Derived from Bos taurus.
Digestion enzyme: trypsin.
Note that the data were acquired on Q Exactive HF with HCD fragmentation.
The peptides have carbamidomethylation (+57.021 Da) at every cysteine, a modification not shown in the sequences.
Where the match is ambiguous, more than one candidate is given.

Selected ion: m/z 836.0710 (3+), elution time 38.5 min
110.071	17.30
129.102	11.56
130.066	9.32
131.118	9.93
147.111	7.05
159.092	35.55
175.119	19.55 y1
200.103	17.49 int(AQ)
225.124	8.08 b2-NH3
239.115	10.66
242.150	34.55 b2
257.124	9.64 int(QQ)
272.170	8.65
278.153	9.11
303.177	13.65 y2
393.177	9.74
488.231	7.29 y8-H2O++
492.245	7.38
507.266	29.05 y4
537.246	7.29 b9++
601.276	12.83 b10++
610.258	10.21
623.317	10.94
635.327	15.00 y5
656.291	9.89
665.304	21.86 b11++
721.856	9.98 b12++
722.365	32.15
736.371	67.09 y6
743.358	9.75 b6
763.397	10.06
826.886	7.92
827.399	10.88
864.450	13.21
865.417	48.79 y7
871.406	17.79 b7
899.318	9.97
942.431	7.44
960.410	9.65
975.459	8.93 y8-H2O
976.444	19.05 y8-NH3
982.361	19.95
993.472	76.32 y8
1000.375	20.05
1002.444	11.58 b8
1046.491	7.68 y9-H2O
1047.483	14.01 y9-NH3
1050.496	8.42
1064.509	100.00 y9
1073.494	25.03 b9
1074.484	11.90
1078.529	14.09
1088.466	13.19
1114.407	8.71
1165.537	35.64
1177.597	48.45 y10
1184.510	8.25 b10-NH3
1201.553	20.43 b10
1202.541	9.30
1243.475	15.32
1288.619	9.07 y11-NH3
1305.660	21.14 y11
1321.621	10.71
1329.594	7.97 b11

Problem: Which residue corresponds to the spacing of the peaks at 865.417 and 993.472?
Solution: The separation is 128.055, consistent with glutamine (Q) at residue mass 128.059.

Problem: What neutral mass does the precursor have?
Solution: Take the m/z, subtract 1.00728, multiply what remains by 3, and you get 2505.191 Da.

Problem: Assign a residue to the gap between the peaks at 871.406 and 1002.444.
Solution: Measured gap 131.038 versus residue mass 131.040: a match to methionine (M).

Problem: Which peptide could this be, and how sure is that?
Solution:
1) LQEDKEQMAQQLAQETQGFQR (99%)

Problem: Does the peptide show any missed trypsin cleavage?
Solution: Yes; the enzyme missed 1, after K5.

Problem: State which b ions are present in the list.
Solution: b2, b6, b7, b8, b9, b10, b11 and b12.

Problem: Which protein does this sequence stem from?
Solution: Plectin (PLEC, A0A3Q1MRS3), residues 2513 to 2533.

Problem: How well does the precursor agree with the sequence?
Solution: Calc. m/z 836.0712, error -0.3 ppm.